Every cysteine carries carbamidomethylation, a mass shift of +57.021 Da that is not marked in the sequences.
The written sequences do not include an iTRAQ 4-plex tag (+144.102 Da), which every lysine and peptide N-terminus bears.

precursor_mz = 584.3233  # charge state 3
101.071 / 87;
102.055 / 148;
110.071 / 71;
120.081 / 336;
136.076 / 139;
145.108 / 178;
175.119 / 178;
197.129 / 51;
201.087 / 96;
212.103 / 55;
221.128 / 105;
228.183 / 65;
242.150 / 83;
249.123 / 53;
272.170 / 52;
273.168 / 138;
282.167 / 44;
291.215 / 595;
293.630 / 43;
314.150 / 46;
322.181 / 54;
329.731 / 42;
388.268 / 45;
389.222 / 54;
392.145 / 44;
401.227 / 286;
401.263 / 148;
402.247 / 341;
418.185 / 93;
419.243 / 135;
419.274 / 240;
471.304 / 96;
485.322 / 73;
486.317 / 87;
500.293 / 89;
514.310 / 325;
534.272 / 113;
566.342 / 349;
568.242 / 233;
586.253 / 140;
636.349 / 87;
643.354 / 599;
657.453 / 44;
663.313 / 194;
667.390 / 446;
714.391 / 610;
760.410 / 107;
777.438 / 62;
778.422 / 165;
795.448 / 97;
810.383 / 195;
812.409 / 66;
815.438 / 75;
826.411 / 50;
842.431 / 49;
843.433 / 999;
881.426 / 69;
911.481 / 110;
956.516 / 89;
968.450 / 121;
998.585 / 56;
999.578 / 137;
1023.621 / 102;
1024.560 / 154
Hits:
#1 QQLEAELQTFQK: very strong
Mods: only the fixed ones
Elemental formula: C72[13C]6H127N19[15N]2O24
Protein match: Lamin tail domain-containing protein 2 (Lmntd2, Q0VET5)
Observed mass: 1749.948 Da
Stretches of unproven order: none
Peaks accounted for:
101.071 / 87 <immonium Q>;
102.055 / 148 <immonium E>;
110.071 / 71 <n/a>;
120.081 / 336 <immonium F>;
136.076 / 139 <n/a>;
145.108 / 178 <tag ion>;
175.119 / 178 <n/a>;
197.129 / 51 <n/a>;
201.087 / 96 <int(EA)>;
212.103 / 55 <n/a>;
221.128 / 105 <int(TF-28)>;
228.183 / 65 <n/a>;
242.150 / 83 <int(QL)>;
249.123 / 53 <int(TF)>;
272.170 / 52 <n/a>;
273.168 / 138 <b1>;
282.167 / 44 <n/a>;
291.215 / 595 <y1>;
293.630 / 43 <n/a>;
314.150 / 46 <n/a>;
322.181 / 54 <n/a>;
329.731 / 42 <n/a>;
388.268 / 45 <n/a>;
389.222 / 54 <y5-18(2+)>;
392.145 / 44 <n/a>;
401.227 / 286 <b2>;
401.263 / 148 <y2-18>;
402.247 / 341 <y2-17>;
418.185 / 93 <n/a>;
419.243 / 135 <n/a>;
419.274 / 240 <y2>;
471.304 / 96 <n/a>;
485.322 / 73 <n/a>;
486.317 / 87 <a3>;
500.293 / 89 <n/a>;
514.310 / 325 <b3>;
534.272 / 113 <n/a>;
566.342 / 349 <y3>;
568.242 / 233 <n/a>;
586.253 / 140 <n/a>;
636.349 / 87 <n/a>;
643.354 / 599 <b4>;
657.453 / 44 <n/a>;
663.313 / 194 <n/a>;
667.390 / 446 <y4>;
714.391 / 610 <b5>;
760.410 / 107 <n/a>;
777.438 / 62 <y5-18>;
778.422 / 165 <y5-17>;
795.448 / 97 <y5>;
810.383 / 195 <n/a>;
812.409 / 66 <n/a>;
815.438 / 75 <a6>;
826.411 / 50 <b6-17>;
842.431 / 49 <n/a>;
843.433 / 999 <b6>;
881.426 / 69 <n/a>;
911.481 / 110 <n/a>;
956.516 / 89 <b7>;
968.450 / 121 <n/a>;
998.585 / 56 <n/a>;
999.578 / 137 <n/a>;
1023.621 / 102 <n/a>;
1024.560 / 154 <n/a>

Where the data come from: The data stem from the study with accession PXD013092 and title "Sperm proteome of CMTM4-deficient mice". The sample was sourced from Mus musculus. Conditions of this sample: material: sperm; itraq mix: Cmtm4 knockout and wild type. The proteins underwent trypsin digestion. The instrument was Q Exactive.